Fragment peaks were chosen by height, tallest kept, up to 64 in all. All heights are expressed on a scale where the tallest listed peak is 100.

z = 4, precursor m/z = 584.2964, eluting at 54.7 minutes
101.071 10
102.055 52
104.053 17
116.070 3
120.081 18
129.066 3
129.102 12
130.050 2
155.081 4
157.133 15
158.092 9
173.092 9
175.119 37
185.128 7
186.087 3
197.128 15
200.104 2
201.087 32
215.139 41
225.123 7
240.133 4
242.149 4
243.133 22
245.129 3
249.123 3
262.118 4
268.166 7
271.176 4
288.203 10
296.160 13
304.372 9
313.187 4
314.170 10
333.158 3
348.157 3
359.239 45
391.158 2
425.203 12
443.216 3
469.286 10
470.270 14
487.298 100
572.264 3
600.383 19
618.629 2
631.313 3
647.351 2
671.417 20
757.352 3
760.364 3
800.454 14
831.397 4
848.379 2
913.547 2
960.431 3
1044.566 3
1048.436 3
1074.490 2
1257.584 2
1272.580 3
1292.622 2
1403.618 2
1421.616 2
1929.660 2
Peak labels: 175.119 [y1 +R], 288.203 [y2 +L], 359.239 [y3 +A], 487.298 [y4 +Q], 600.383 [y5 +I], 671.417 [y6 +A], 800.454 [y7 +E], 913.547 [y8 +L], 243.133 [b2 +EL], 314.170 [b3 +A], 443.216 [b4 +E], 1421.616 [b12], 158.092 [y1-NH3], 271.176 [y2-NH3], 469.286 [y4-H2O], 470.270 [y4-NH3], 225.123 [b2-H2O], 296.160 [b3-H2O], 425.203 [b4-H2O], 572.264 [b5-H2O], 757.352 [b7-H2O], 1272.580 [b11-H2O], 1403.618 [b12-H2O], 102.055 [a1], 215.139 [a2], 157.133 [internal LA-CO], 173.092 [internal AE-CO], 185.128 [internal LA], 186.087 [internal NA], 200.104 [internal QA], 201.087 [internal AE], 242.149 [internal IQ], 245.129 [internal ML], 262.118 [internal FN], 313.187 [internal AIQ], 333.158 [internal FNA], 348.157 [internal AEF], 391.158 [internal EFN], 101.071 [Q immonium], 104.053 [M immonium], 120.081 [F immonium]
Candidates:
- ELAEFNAEEKEMLEAIQALR	0.99
Formula: C101H164N26O35S; Error: -0.3 ppm; Intensity explained: 86%; Backbone bonds with an ion: 11 of 19; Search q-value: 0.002

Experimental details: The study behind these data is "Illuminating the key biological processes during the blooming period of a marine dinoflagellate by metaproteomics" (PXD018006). The analysed material came from Prorocentrum donghaiense. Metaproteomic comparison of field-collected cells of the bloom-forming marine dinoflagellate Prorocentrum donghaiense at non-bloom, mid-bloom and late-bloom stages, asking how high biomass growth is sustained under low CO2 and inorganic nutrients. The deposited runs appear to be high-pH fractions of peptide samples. Conditions of this sample: material: cells (field phytoplankton); setting: coastal sea, dinoflagellate bloom area; extract: tryptic peptides, high-pH reversed-phase fraction. Protease used: trypsin. Fragmentation by HCD; spectra measured on Q Exactive HF.